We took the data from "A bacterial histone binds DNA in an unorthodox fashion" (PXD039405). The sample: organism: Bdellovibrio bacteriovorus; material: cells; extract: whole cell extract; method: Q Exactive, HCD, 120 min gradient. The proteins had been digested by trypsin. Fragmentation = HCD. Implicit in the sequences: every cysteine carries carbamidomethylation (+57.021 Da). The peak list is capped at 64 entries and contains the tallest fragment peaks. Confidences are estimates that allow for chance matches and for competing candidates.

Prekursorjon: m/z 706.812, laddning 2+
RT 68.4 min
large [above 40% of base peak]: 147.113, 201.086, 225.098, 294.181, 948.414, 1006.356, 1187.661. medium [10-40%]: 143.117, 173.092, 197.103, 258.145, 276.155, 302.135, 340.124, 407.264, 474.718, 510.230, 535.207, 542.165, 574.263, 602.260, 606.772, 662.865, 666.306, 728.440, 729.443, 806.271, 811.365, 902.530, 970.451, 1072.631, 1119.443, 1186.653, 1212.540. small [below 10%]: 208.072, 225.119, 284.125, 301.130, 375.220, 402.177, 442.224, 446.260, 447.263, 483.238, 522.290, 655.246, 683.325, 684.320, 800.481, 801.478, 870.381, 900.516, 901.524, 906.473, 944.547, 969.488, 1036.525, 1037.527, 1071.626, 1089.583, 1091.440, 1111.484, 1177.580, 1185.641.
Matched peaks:
- y1 +K, 147.113
- y2 +F, 294.181
- y3 +L, 407.264
- y4 +D, 522.290
- y6 +CE, 811.365
- y7 +H, 948.414
- y7 2+, 474.718
- y8 +Y, 1111.484
- y9 +T, 1212.540
- y9 2+, 606.772
- b2 +AE, 201.086
- b3 +T, 302.135
- b5 +YH, 602.260
- b8 +CED, 1006.356
- b9 +L, 1119.443
- b3-H2O, 284.125
- a2, 173.092
- a5, 574.263
- a9, 1091.440
- int. TYH, 402.177
- int. HCED, 542.165
Top hit: AETYHCEDLFK
Confidence in the match: very strong, 99%
Calculated monoisotopic mass: 1411.6078 Da; Protein match: Ribosome-binding ATPase YchF (ychF, A0A1Z3N6N9)